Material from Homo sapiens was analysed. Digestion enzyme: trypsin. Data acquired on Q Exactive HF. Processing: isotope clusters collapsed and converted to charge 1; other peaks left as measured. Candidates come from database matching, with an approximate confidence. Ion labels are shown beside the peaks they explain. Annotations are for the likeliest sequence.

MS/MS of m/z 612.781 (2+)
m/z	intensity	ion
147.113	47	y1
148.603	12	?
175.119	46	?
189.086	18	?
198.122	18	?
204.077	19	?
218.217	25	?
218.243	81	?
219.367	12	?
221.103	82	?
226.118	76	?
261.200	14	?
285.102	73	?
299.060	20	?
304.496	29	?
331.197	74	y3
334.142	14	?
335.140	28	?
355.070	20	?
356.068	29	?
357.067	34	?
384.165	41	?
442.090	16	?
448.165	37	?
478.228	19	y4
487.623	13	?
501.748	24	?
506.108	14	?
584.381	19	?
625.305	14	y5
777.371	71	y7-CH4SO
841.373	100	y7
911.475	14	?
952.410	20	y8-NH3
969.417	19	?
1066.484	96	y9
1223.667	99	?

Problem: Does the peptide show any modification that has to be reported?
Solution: Yes, it bears oxidation on M8.

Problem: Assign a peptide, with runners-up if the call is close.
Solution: ASPQSEFM(+15.99)PSK
Est. probability: 99%
Lower-ranked matches: nothing close

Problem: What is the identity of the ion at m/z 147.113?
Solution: At m/z 147.113: y1, corresponding to the last residue (K), charge 1+.

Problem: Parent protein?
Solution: Anillin (ANLN, Q9NQW6), residues 791 to 801.

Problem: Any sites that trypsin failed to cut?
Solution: None were missed.